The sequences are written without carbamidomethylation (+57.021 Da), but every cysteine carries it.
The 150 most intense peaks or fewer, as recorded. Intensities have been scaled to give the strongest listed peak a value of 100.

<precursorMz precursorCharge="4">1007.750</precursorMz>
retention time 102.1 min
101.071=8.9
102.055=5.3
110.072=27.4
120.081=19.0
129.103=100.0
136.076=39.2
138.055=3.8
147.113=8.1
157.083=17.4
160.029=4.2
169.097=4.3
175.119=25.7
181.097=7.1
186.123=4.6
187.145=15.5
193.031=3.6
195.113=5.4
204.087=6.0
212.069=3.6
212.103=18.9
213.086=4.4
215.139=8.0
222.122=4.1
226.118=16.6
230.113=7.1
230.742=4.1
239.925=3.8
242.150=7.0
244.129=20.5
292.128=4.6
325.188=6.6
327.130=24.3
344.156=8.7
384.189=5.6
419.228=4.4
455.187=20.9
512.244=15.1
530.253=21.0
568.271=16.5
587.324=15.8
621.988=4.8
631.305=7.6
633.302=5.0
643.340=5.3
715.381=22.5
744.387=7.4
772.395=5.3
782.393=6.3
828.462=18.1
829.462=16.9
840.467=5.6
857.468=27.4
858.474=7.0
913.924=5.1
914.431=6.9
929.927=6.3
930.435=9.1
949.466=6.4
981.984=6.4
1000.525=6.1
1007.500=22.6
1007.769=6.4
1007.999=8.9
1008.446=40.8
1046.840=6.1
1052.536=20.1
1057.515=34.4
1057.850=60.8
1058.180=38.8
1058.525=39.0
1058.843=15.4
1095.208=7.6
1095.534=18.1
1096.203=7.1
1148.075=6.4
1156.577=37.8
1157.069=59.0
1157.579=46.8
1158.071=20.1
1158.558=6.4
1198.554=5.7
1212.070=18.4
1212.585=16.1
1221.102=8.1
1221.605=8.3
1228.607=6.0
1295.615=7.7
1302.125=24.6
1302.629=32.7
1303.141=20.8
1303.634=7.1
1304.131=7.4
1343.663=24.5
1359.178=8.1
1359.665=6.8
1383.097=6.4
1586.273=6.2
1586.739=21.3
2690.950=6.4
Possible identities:
1. ASDKQTLLPN(+0.98)DQLYQPLKDREDDQYSHLQGNQLR (30%)
2. ASDKQTLLPNDQLYQPLKDREDDQ(+0.98)YSHLQGNQLR (30%)
3. ASDKQTLLPNDQ(+0.98)LYQPLKDREDDQYSHLQGNQLR (20%)
4. ASDKQTLLPNDQLYQ(+0.98)PLKDREDDQYSHLQGNQLR (10%)
Precursor neutral mass: 4026.971 Da
Peak assignments (top candidate): 175.12 -> y1, 587.32 -> y5, 715.38 -> y6, 828.46 -> y7, 1343.66 -> y11, 568.27 -> y14+++, 929.93 -> y15++, 1156.58 -> y19++, 1302.13 -> y21++, 1586.27 -> y26++, 1095.53 -> y27+++, 530.25 -> b5, 631.31 -> b6, 744.39 -> b7, 857.47 -> b8, 1148.08 -> y19-NH3++, 1212.07 -> y20-NH3++, 384.19 -> b4-H2O, 512.24 -> b5-H2O, 1052.54 -> b10-NH3, 1295.62 -> b12-NH3, 187.15 -> TL-CO internal, 212.10 -> QT-H2O internal, 213.09 -> PN(+0.98) internal, 215.14 -> TL internal, 226.12 -> QP internal, 230.11 -> QT internal, 242.15 -> QL internal, 244.13 -> DK internal, 292.13 -> YQ internal, 101.07 -> imm(Q), 102.06 -> imm(E), 110.07 -> imm(H), 136.08 -> imm(Y), 829.46 -> y7 isotope, 858.47 -> b8 isotope, 930.44 -> y15++ isotope, 1302.63 -> y21++ isotope, 1303.14 -> y21++ 2nd isotope, 1303.63 -> y21++ 3rd isotope

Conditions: The sample was obtained from Homo sapiens. Digested with trypsin. Ion dissociation was performed by HCD.